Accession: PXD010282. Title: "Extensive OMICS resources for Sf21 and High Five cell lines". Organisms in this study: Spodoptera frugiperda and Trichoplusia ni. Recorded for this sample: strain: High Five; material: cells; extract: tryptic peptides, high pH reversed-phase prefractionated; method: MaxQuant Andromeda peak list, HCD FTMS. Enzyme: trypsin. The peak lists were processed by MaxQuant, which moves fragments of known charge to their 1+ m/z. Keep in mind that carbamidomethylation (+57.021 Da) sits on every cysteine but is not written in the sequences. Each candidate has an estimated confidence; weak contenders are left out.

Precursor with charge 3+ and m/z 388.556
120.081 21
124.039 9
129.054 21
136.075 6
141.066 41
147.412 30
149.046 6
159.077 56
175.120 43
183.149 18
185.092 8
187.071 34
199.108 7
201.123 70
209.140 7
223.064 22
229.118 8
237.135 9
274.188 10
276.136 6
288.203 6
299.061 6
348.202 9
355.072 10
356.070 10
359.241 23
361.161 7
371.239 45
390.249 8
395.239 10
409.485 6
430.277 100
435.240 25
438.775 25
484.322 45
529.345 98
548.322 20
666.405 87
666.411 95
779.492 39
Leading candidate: GETPLHVAAIR, confident
Intensity explained: 50%; Bonds covered: 9 of 10; Neutral mass: 1162.646 Da
Peak labels:
120.081 21 ?
124.039 9 ?
129.054 21 ?
136.075 6 ?
141.066 41 ?
147.412 30 ?
149.046 6 ?
159.077 56 a2+
175.120 43 y1+
183.149 18 ?
185.092 8 ?
187.071 34 b2+
199.108 7 internal TP
201.123 70 ?
209.140 7 internal HV-CO
223.064 22 ?
229.118 8 ?
237.135 9 internal HV
274.188 10 ?
276.136 6 ?
288.203 6 y2+
299.061 6 ?
348.202 9 internal PLH
355.072 10 ?
356.070 10 ?
359.241 23 y3+
361.161 7 ?
371.239 45 ?
390.249 8 y7++
395.239 10 ?
409.485 6 ?
430.277 100 y4+
435.240 25 ?
438.775 25 y8++
484.322 45 ?
529.345 98 y5+
548.322 20 ?
666.405 87 y6+
666.411 95 ?
779.492 39 y7+